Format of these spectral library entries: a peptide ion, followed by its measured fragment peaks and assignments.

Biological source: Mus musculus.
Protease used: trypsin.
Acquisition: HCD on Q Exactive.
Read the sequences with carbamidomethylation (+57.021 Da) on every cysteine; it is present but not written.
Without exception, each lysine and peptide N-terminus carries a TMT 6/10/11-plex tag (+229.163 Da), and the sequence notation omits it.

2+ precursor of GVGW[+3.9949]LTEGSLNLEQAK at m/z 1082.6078
110.072 8
120.081 4
136.076 2
146.060 2
156.077 3
173.150 2
174.055 4
175.119 3
176.160 6
186.153 5
188.160 10
228.135 4 internal LN
230.171 100 cleaved tag
235.119 6
248.181 3
253.130 2
259.197 9 a_1
273.213 4
283.140 2
287.192 34 b_1
301.208 4
358.265 26 a_2
376.276 37 y_1
386.260 18 b_2
401.271 2
443.283 8 b_3
447.313 22 y_2
460.309 39
482.287 2
557.361 4 y_3-H2O
558.345 10 y_3-NH3
575.372 17 y_3
633.356 37 b_4
645.415 2
694.420 4
694.924 7
701.413 2
704.416 11 y_4
718.444 8 a_5
736.929 4
746.439 12 b_5
817.501 7 y_5
829.475 3 b_6-H2O
847.490 9 b_6
931.540 7 y_6
948.533 3 a_7
966.003 4
976.532 11 b_7
1033.239 2
1033.560 4 b_8
1044.621 2 y_7
1045.631 2 y_7 iso1
1074.098 4 prec-NH3^2
1074.596 8 prec-NH3^2 iso1
1103.575 2
1120.585 4 b_9
1188.681 8 y_9
1317.721 4 y_10
1347.708 3 b_11
1348.710 4 b_11 iso1
1418.760 3 y_11
1419.766 4 y_11 iso1
1461.807 2
2008.065 3
Est. probability: 90%

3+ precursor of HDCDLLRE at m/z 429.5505
102.056 3 imm E
110.072 9 imm H
112.087 8 imm R-NH3
114.092 7
115.087 5
116.017 9
133.043 31 imm C(cam)
133.061 17
139.050 4
158.093 4
158.118 8
170.121 100
173.150 8
175.119 17
175.156 4
176.160 8
184.119 55 b_1^2
185.056 7
186.076 8
188.128 6
199.181 6
201.124 6 internal DL-CO
205.640 16
227.634 4
229.119 8 internal DL
230.171 69 cleaved tag
241.632 25 b_2^2
245.113 3
250.145 26
253.166 22
267.138 5
270.193 9 internal LR
271.177 4
276.065 8 internal DC
276.143 19
287.135 22 y_2-NH3
288.203 18
298.645 9
300.083 4
304.162 17 y_2
307.650 21
321.647 8 b_3^2
324.652 5
333.656 13
339.235 23 a_1
367.230 63 b_1
370.155 4 b_4-H2O^2
376.276 5
379.161 24 b_4^2
383.277 4 internal LLR
389.149 5 internal CDL
400.220 5 y_3-NH3
401.288 19
417.246 39 y_3
421.761 9
482.257 54 b_2
498.304 3 internal DLLR
499.283 4
516.315 11
530.331 43 y_4
645.357 19 y_5
676.346 3
757.316 14 b_4
805.385 5 y_6
Est. probability: 99%

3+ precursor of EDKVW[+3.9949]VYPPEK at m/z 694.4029
102.055 4 imm E
110.072 35
120.081 6
136.076 11 imm Y
146.060 10
158.092 4
175.119 10
176.160 6
188.160 7
227.103 4 internal PE
230.170 83 cleaved tag
248.181 4
301.689 18 y_3^2
311.661 4
313.243 4
320.174 8
331.218 6 a_1
342.167 5
343.254 4
350.215 22 y_4^2
359.213 9 b_1
368.683 9
376.275 55 y_1
397.193 6
402.256 6
416.254 9 b_3^2
445.244 4
451.789 10
465.296 4
465.787 8 b_4^2
466.301 5
474.241 30 b_2
474.300 59
474.360 6
487.307 5 y_2-H2O
505.318 21 y_2
513.315 3
530.277 13
541.297 4
542.298 11
560.325 4
560.823 100 b_5^2
577.354 4
596.361 24
602.371 63 y_3
610.358 29 b_6^2
612.380 4
630.368 5
661.875 4
662.378 7
674.370 5
677.892 12
691.889 9 b_7^2
699.423 74 y_4
773.439 4
790.466 7
831.498 6 b_3
862.488 12 y_5
930.566 4 b_4
947.593 12
963.038 5
963.514 5
1062.582 5
1120.642 7 b_5
Est. probability: 90%